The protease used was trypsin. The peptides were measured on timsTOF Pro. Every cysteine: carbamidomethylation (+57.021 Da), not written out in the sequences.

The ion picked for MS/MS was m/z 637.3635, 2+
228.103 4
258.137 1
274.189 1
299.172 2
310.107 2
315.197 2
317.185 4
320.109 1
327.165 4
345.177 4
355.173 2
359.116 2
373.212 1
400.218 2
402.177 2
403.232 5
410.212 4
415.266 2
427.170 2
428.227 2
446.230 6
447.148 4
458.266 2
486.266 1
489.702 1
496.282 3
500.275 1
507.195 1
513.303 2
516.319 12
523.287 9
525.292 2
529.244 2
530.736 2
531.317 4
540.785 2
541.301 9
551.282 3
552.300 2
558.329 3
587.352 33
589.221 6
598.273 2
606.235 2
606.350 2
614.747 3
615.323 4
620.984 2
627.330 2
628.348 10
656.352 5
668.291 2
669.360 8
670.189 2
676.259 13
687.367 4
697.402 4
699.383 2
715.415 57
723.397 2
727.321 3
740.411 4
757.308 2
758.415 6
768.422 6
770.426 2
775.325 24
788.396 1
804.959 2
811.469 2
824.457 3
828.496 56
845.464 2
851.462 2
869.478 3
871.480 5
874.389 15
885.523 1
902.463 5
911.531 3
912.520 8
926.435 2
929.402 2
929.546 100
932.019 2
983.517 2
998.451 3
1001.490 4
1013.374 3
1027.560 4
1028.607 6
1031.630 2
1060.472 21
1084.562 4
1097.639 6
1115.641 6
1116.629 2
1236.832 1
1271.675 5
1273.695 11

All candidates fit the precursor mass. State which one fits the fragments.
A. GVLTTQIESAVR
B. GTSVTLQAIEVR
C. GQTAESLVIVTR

Candidate B, GTSVTLQAIEVR. b and y ions that find a matching peak: 1 for A, 15 for B and 0 for C.

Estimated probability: 99%
Assignments: y2+ = 274.189, y3+ = 403.232, y4+ = 516.319, y5+ = 587.352, y6+ = 715.415, y7+ = 828.496, y8+ = 929.546, y9+ = 1028.607, y10+ = 1115.641, y10++ = 558.329, b4+ = 345.177, b5+ = 446.230, b7+ = 687.367, b8+ = 758.415, b9+ = 871.480, y6-H2O+ = 697.402, y7-NH3+ = 811.469, y8-H2O+ = 911.531, y8-NH3+ = 912.520, y10-H2O+ = 1097.639, b4-H2O+ = 327.165, b6-H2O+ = 541.301, b7-H2O+ = 669.360, b10-NH3+ = 983.517, a4+ = 317.185, precursor-H2O++ = 628.348